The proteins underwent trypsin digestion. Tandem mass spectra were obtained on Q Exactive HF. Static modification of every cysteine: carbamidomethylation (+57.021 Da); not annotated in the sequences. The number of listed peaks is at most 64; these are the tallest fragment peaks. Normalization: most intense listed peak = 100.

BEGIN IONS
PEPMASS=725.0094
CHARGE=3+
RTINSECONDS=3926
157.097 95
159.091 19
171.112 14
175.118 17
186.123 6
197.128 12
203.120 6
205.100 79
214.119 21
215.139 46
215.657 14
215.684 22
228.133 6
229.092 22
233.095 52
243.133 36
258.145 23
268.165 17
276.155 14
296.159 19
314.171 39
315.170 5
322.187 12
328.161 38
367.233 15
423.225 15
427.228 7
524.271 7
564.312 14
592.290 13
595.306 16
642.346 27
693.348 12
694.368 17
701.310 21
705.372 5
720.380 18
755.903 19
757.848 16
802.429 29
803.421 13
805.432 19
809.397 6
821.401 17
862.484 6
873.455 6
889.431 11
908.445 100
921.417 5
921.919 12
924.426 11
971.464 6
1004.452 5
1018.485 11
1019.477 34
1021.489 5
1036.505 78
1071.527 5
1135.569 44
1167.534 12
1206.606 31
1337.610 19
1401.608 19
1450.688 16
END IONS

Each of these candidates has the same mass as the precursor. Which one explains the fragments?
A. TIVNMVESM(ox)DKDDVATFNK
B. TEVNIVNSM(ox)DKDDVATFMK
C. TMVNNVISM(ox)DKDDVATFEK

TMVNNVISM(ox)DKDDVATFEK (C).

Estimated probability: 0.99
Marked peaks:
| m/z | ion |
|---|---|
| 276.155 | y2 |
| 423.225 | y3 |
| 524.271 | y4 |
| 595.306 | y5 |
| 694.368 | y6 |
| 809.397 | y7 |
| 924.426 | y8 |
| 1167.534 | y10 |
| 1401.608 | y12 |
| 701.310 | y12^2 |
| 757.848 | y13^2 |
| 921.417 | y16^2 |
| 1036.505 | y18^2 |
| 233.095 | b2 |
| 258.145 | y2-H2O |
| 1337.610 | y12-CH4SO |
| 889.431 | y16-CH4SO^2 |
| 205.100 | a2 |
| 328.161 | VNN internal |
| 427.228 | VNNV internal |
| 921.919 | y16^2 M+1 |
Probably mixed in: ELAVQSQEELFR (2+), giving y1 175.118, b2 243.133, b3 314.171, y2 322.187, y4 564.312, y7 908.445, y9 1135.569, y10 1206.606